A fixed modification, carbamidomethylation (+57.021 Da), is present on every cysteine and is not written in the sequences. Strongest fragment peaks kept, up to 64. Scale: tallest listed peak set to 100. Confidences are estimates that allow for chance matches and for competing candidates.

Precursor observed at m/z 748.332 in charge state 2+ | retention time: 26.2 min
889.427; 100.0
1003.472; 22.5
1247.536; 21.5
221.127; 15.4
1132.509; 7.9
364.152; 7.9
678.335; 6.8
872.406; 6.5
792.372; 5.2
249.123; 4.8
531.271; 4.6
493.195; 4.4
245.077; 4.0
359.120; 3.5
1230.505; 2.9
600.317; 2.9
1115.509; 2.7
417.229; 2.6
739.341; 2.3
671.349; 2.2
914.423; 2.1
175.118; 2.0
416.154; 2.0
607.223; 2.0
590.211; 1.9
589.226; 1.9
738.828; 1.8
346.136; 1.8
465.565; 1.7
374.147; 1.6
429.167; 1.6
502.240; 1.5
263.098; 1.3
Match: TFDENPNFNNQR (99%)
Molecular formula: C63H90N20O23
Theoretical neutral mass: 1494.6488 Da
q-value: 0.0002
Precursor neutral mass: 1494.649 Da
Peak assignments: y1+ at 175.118, y3+ at 417.229, y4+ at 531.271, y5+ at 678.335, y6+ at 792.372, y7+ at 889.427, y8+ at 1003.472, y8++ at 502.240, y9+ at 1132.509, y10+ at 1247.536, b2+ at 249.123, b3+ at 364.152, b4+ at 493.195, y7-NH3+ at 872.406, y9-NH3+ at 1115.509, y10-NH3+ at 1230.505, b3-H2O+ at 346.136, b5-H2O+ at 589.226, b5-NH3+ at 590.211, a2+ at 221.127, p-H2O++ at 739.341, internal DE at 245.077, internal DEN at 359.120

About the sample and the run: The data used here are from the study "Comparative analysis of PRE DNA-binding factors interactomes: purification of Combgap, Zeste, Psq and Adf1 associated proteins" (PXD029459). Taxonomy: Drosophila melanogaster. Recorded for this sample: strain: S2 cells; material: nuclear extract; extract: immunoprecipitation eluate. The peptides come from proteins digested with trypsin. Acquisition was done on Orbitrap Fusion Lumos.